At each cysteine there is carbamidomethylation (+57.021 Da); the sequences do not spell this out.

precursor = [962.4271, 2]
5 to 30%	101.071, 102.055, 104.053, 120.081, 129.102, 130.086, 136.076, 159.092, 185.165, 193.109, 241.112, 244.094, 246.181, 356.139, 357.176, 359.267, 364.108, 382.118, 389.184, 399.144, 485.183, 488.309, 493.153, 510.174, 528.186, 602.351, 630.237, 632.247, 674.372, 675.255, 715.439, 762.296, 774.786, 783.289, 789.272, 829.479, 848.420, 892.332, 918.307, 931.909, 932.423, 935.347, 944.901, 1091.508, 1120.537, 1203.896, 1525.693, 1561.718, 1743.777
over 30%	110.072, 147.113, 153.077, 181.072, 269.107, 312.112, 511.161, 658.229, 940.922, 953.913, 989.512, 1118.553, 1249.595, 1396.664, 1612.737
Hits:
1. (+43.01)-HMSEFMECNLNELVK - 0.99
Theoretical neutral mass: 1922.8325 Da | Share of listed intensity explained: 61% | From protein: Proteasome subunit alpha type-1 (PSMA1, P25786) | Location: 175-189 | Protein's organism: Homo sapiens | Observed mass: 1922.840 Da | Order not shown by the fragments: none
Peak identities:
181.07 b1
110.07 imm H
153.08 a1
312.11 b2
1118.55 y9
1612.74 y13
1249.60 y10
1396.66 y11
953.91 parent-17^2
989.51 y8
147.11 y1
1743.78 y14
528.19 b4
246.18 y2
602.35 y5
675.26 b5
129.10 y1-18
1525.69 y12
359.27 y3
120.08 imm F
399.14 b3
130.09 y1-17
829.48 y7
510.17 b4-18
488.31 y4
783.29 b12^2
244.09 int NE
715.44 y6
935.35 b7
774.79 b12-17^2
104.05 imm M
102.06 imm E
357.18 int LNE

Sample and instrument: Derived from Homo sapiens. Experimental condition: extract: whole proteome; method: triplex SILAC (light/medium/heavy), basic reversed-phase fractionation, Q Exactive; silac mix: light DMSO, medium lenalidomide 1 uM, heavy lenalidomide 10 uM; fraction: 10. The digest was prepared with trypsin. MS/MS fragmentation: HCD.